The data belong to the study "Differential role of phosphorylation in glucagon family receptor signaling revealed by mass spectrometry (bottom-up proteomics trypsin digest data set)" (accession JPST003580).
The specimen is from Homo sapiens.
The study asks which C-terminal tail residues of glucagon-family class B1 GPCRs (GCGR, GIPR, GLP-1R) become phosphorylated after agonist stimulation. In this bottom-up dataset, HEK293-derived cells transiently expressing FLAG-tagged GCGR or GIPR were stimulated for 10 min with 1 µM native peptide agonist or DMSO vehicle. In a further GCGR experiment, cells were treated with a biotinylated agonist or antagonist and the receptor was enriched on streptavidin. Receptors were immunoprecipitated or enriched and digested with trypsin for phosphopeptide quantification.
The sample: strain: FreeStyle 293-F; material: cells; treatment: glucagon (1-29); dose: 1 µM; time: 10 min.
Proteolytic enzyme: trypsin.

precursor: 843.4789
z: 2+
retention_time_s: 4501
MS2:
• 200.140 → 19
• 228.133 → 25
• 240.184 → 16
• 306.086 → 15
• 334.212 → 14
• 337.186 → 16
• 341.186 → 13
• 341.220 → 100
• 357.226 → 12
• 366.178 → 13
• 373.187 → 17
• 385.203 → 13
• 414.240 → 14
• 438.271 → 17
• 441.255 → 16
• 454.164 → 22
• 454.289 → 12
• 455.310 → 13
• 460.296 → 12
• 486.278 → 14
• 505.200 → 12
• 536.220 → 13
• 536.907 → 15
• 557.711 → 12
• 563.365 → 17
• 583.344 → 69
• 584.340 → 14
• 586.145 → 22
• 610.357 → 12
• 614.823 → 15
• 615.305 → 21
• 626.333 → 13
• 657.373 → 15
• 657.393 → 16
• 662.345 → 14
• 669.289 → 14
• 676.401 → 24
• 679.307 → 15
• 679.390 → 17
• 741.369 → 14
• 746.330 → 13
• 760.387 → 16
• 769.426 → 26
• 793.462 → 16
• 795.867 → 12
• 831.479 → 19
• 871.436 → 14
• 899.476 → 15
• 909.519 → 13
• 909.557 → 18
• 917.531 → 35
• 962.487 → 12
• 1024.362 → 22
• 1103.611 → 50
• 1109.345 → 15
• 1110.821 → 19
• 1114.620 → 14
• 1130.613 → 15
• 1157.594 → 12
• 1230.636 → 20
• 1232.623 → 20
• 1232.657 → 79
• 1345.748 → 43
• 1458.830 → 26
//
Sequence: [Carbamidomethyl]-LGLIEWLENTVTLK
Estimated confidence: 40%
Alternatives: none
Explained peaks: 200.140 = a2; 228.133 = b2; 341.220 = b3; 583.344 = b5; 657.393 = y6-H2O; 769.426 = b6; 917.531 = y8; 1103.611 = y9; 1232.657 = y10; 1345.748 = y11; 1458.830 = y12